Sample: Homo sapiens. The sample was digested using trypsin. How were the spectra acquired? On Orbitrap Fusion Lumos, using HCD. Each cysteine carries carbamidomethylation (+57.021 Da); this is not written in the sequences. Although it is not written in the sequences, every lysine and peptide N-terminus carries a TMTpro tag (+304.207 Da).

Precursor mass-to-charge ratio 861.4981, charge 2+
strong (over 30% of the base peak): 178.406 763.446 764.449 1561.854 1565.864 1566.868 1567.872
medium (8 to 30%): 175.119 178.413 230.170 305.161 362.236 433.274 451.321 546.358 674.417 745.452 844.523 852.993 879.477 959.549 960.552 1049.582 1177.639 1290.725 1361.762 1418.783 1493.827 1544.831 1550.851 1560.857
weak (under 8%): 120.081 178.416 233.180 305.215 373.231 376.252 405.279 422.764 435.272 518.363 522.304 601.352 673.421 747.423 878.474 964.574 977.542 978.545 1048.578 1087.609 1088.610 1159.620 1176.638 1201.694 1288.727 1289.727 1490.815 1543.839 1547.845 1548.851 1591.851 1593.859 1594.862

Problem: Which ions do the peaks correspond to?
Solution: [(175.119, "y(1)"), (435.272, "y(3)"), (522.304, "y(4)"), (763.446, "y(6)"), (878.474, "y(7)"), (977.542, "y(8)"), (1048.578, "y(9)"), (1176.638, "y(10)"), (1289.727, "y(11)"), (362.236, "b(1)"), (433.274, "b(2)"), (546.358, "b(3)"), (674.417, "b(4)"), (745.452, "b(5)"), (844.523, "b(6)"), (959.549, "b(7)"), (1087.609, "b(8)"), (305.161, "y(2)-NH3"), (1159.620, "y(10)-NH3"), (405.279, "a(2)"), (518.363, "a(3)"), (120.081, "imm F"), (305.215, "intact tag"), (960.552, "b(7) iso1"), (1088.610, "b(8) iso1")]

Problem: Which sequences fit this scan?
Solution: GALQAVDQLSLFR - 0.99